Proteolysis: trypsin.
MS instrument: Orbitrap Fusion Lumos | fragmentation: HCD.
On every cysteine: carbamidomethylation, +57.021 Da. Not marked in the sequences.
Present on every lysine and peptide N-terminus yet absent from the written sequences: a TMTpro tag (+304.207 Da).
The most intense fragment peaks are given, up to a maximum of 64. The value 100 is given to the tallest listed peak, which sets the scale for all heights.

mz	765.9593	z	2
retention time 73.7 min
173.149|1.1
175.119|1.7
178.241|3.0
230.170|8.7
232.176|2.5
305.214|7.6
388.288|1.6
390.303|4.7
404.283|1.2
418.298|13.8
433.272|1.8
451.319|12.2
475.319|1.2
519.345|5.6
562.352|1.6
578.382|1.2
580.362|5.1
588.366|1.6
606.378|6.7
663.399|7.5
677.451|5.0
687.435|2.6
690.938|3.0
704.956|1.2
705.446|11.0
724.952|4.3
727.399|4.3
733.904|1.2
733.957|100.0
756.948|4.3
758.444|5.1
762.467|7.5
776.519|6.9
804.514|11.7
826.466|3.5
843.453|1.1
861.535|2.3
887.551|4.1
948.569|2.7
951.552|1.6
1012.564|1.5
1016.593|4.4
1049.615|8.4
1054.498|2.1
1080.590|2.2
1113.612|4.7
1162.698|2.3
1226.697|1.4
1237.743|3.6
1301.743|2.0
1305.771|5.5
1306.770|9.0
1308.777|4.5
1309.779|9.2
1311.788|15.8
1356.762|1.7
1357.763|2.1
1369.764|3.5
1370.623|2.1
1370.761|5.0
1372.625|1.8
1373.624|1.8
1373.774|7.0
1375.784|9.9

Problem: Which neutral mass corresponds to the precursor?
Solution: 1529.904 Da, found by subtracting 1.00728 from the m/z and multiplying the difference by 2.

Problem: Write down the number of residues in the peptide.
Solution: The peptide is 8 residues long.

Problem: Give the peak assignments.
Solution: 305.214 (intact tag), 390.303 (a(1)), 418.298 (b(1)), 451.319 (y(1)), 519.345 (b(2)), 562.352 (y(2)-H2O), 578.382 (a(3)), 580.362 (y(2)), 588.366 (b(3)-H2O), 606.378 (b(3)), 663.399 (y(3)-CH4SO), 677.451 (a(4)), 687.435 (b(4)-H2O), 705.446 (b(4)), 727.399 (y(3)), 733.957 (precursor-CH4SO++), 756.948 (precursor-H2O++), 762.467 (y(4)-CH4SO), 776.519 (a(5)), 804.514 (b(5)), 826.466 (y(4)), 861.535 (y(5)-CH4SO), 887.551 (b(6)-CH4SO), 948.569 (y(6)-CH4SO), 951.552 (b(6)), 1012.564 (y(6)), 1016.593 (b(7)-CH4SO), 1049.615 (y(7)-CH4SO), 1080.590 (b(7)), 1113.612 (y(7))

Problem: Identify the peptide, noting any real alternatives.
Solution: LTSVVM[Oxidation]EK (confident, 99%)

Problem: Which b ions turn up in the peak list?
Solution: b1, b2, b3, b4, b5, b6 and b7.

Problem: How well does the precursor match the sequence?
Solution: The computed m/z is 765.9565; the error is therefore +3.7 ppm.